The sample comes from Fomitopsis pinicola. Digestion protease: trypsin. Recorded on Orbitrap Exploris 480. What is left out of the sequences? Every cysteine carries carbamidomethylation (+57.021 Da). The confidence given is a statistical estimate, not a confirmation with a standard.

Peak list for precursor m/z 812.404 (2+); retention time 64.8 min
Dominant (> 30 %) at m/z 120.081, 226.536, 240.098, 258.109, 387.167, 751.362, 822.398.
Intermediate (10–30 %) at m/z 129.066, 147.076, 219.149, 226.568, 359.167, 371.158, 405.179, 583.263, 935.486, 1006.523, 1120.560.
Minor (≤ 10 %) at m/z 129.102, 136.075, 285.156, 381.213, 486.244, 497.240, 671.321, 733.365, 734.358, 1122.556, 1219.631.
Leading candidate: EQFVNAIAPASDFSK
Confidence in the match: 0.99
Mods: none
Chemical formula: C73H110N18O24
Calculated monoisotopic mass: 1622.7940 Da
Bonds covered: 8 of 14
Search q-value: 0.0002
Neutral mass: 1622.793 Da
Order not fixed by the main ion series: E1-Q2, P9-D12, F13-K15
Ions assigned:
- y7, 751.36
- y8, 822.40
- b2, 258.11
- b3-H2O, 387.17
- Imm-F, 120.08
- b2-H2O, 240.10
- y11, 1120.56
- y9, 935.49
- b3, 405.18
- y10, 1006.52
- int(PASD), 371.16
- int(VNA), 285.16
- y1-H2O, 129.10
- b6-H2O, 671.32
- y12, 1219.63
- y3, 381.21